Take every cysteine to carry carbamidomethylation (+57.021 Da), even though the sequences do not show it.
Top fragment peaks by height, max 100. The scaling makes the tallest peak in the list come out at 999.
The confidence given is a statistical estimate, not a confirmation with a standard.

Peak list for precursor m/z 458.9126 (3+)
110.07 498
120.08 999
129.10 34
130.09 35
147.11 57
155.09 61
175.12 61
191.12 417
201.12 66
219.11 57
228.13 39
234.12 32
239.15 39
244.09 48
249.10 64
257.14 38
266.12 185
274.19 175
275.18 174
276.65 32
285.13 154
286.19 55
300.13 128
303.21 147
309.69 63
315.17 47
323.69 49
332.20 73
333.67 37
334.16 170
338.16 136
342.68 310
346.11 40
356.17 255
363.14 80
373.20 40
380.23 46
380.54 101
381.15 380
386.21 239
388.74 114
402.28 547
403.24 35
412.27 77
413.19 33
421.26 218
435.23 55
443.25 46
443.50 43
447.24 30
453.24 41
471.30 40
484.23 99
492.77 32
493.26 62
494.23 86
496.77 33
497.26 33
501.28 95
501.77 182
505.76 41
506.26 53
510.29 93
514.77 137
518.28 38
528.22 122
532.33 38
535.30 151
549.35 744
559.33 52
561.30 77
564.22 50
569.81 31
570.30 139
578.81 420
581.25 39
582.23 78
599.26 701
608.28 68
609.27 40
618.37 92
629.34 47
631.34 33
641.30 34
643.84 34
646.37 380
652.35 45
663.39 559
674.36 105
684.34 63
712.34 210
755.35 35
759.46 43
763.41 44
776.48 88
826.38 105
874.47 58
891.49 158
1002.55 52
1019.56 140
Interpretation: AFHQDLNFVRK (almost certain)
Elemental formula: C63H95N19O16; Calculated mass: 1373.7204 Da; Explained intensity: 76%; Source protein: Fatty acid desaturase 3 (FADS3, Q9Y5Q0); Taxon: Homo sapiens; Neutral mass: 1373.716 Da; Order not shown by the fragments: none
Peak identities: y1 147.11, y2 303.21, y3 402.28, y4 549.35, y4^2 275.18, y5 663.39, y5^2 332.20, y6 776.48, y6^2 388.74, y7 891.49, y8 1019.56, y8^2 510.29, y9^2 578.81, y9^3 386.21, y10^2 652.35, y10^3 435.23, b2 219.11, b3 356.17, b4 484.23, b5 599.26, b5^2 300.13, b6 712.34, b7 826.38, y1-H2O 129.10, y1-NH3 130.09, y2-NH3 286.19, y4-NH3 532.33, y5-NH3 646.37, y5-NH3^2 323.69, y6-NH3 759.46, y6-NH3^2 380.23, y7-NH3 874.47, y8-H2O^2 501.28, y8-NH3^2 501.77, y9-H2O^2 569.81, y9-NH3^2 570.30, y10-NH3^2 643.84, b3-H2O 338.16, b5-H2O 581.25, b5-NH3 582.23, a2 191.12, a6 684.34, precursor-NH3^3 453.24, LN internal 228.13, QD internal 244.09, FH-CO internal 257.14, HQ internal 266.12, FH internal 285.13, HQD internal 381.15, FVR internal 403.24, FHQ internal 413.19, HQDL internal 494.23, FHQD internal 528.22, imm. H 110.07, imm. F 120.08

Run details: This sample is of Homo sapiens origin. The digest was prepared with trypsin. Peptides were fragmented with HCD.